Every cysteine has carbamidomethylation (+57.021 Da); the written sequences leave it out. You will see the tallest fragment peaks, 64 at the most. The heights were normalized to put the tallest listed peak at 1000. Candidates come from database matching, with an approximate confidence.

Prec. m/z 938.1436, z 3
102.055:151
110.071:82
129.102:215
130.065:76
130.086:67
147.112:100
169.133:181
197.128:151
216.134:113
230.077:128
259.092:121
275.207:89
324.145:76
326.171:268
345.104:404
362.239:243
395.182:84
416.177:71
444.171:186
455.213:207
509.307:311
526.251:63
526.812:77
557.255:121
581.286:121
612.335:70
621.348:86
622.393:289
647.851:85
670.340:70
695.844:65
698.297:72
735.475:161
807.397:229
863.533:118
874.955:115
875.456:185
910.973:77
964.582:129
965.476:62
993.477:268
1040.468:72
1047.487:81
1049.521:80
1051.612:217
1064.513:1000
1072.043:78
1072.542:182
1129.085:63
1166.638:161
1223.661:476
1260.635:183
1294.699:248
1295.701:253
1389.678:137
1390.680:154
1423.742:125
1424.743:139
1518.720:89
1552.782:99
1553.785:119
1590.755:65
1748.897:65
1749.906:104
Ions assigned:
147.112 y1 +K
275.207 y2 +K
362.239 y3 +S
509.307 y4 +F
622.393 y5 +L
735.475 y6 +I
863.533 y7 +Q
964.582 y8 +T
1051.612 y9 +S
1166.638 y10 +D
1223.661 y11 +G
612.335 y11(2+)
1294.699 y12 +A
647.851 y12(2+)
1423.742 y13 +E
1552.782 y14 +E
1748.897 y16 +PV
874.955 y16(2+)
1072.043 y19(2+) +HWA
230.077 b2 +DN
345.104 b3 +D
444.171 b4 +V
557.255 b5 +L
670.340 b6 +L
807.397 b7 +H
993.477 b8 +W
1064.513 b9 +A
581.286 b10(2+) +P
1260.635 b11 +V
1389.678 b12 +E
1518.720 b13 +E
129.102 y1-H2O
130.086 y1-NH3
1047.487 b9-NH3
416.177 a4
965.476 a8
169.133 internal PV-CO
197.128 internal PV
216.134 internal SK
259.092 internal EE
324.145 internal HW
326.171 internal PVE
395.182 internal HWA
455.213 internal PVEE
526.251 internal PVEEA
102.055 Imm-E
110.071 Imm-H
875.456 y16(2+)+i
1072.542 y19(2+)+i
1295.701 y12+i
1390.680 b12+i
1424.743 y13+i
1553.785 y14+i
1749.906 y16+i
Shortlist: {"DNDVLLHWAPVEEAGDSTQILFSKK": "confident"}
Chemical formula: C126H194N32O41
Theoretical neutral mass: 2811.4079 Da
Precursor error: +0.4 ppm
Cleavages seen: 23 of 24
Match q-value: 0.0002
Source protein: TBC1 domain family member 17 (TBC1D17, Q9HA65)
Residues: 41-65

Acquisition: This one is from Homo sapiens. Recorded for this sample: material: right atrium biopsy; clinical group: mitral valve regurgitation; fraction: 11. Digestion of the proteins employed trypsin. Setup: Q Exactive, HCD.